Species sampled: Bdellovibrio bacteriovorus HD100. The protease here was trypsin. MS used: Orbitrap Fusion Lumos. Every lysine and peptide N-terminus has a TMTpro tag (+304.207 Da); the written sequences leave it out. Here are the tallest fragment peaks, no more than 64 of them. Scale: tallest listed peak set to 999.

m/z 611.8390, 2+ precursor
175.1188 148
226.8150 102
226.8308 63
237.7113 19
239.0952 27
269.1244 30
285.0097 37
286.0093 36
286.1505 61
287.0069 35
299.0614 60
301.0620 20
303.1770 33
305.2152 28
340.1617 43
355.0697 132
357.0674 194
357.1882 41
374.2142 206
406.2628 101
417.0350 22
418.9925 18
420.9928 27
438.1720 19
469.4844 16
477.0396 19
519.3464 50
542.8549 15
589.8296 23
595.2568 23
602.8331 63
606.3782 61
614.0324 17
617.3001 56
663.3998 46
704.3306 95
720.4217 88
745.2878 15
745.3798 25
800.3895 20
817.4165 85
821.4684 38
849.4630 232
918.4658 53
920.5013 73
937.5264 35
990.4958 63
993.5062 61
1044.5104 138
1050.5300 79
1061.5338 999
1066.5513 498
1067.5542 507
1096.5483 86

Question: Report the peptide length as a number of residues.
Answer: Residue count: 9.

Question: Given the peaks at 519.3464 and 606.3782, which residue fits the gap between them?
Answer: Between the peaks lies a gap of 87.0318, matching serine (S), for which the residue mass is 87.0320.

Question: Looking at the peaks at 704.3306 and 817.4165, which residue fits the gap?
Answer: The separation is 113.0859, consistent with leucine or isoleucine (L/I) at residue mass 113.0841.

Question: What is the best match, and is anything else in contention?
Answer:
1) TLSGGEAQR, 99%

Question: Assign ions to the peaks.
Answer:
849.46: b6
374.21: y3
175.12: y1
406.26: b1
704.33: y7
720.42: b5
817.42: y8
920.50: b7
602.83: prec-18^2
606.38: b3
286.15: y2-17
617.30: y6
519.35: b2
663.40: b4
357.19: y3-17
821.47: a6
303.18: y2
305.22: tag ion
800.39: y8-17

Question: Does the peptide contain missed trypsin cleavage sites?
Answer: Zero.

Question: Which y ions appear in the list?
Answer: y1, y2, y3, y6, y7 and y8.

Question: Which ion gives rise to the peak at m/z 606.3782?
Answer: m/z 606.3782 corresponds to b3, i.e. the first 3 residues (TLS), charge 1+.